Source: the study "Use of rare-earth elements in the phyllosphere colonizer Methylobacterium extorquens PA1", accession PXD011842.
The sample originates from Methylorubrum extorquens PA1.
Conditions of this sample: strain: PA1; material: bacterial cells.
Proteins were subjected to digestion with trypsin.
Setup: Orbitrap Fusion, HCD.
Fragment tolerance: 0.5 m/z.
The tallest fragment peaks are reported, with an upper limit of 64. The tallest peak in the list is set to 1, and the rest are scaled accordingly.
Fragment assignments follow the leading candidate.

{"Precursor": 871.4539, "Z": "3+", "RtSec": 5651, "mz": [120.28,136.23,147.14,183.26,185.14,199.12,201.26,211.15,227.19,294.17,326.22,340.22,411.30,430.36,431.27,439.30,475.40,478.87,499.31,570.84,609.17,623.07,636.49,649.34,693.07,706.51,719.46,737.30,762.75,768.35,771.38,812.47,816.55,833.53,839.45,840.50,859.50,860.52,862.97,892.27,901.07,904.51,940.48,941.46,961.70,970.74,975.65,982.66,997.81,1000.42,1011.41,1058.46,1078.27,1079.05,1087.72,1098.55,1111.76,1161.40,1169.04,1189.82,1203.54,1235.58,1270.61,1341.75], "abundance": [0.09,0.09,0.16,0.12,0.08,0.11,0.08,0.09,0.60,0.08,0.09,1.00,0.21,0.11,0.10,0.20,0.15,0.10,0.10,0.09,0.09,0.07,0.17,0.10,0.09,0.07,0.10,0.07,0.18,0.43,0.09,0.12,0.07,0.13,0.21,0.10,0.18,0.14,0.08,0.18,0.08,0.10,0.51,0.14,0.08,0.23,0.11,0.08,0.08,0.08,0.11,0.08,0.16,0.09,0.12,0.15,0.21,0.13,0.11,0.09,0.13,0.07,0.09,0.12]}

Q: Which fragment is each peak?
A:
136.23 → Imm-Y
147.14 → y(1)
183.26 → y(3) 2+
199.12 → a(2)
227.19 → b(2)
294.17 → y(2)
340.22 → b(3)
439.30 → b(4)
768.35 → y(6)
812.47 → b(7)
839.45 → y(7)
840.50 → y(7) 13C
901.07 → y(17) 2+
940.48 → y(8)
941.46 → y(8) 13C
982.66 → y(18) 2+
1011.41 → y(9)
1087.72 → y(20) 2+
1098.55 → y(10)
1270.61 → y(12)
1341.75 → y(13)

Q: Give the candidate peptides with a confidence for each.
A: ILLVPLYPQYAAATSATAC(cam)DQAFK, confident, 99%

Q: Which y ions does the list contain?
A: y1, y2, y3, y6, y7, y8, y9, y10, y12, y13, y17, y18 and y20.

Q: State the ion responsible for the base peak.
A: The peak at m/z 340.22 belongs to b(3), i.e. the first 3 residues (ILL), charge 1+.

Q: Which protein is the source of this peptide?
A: Ferrochelatase (hemH, A0AAX3WL88), residues 153 to 176.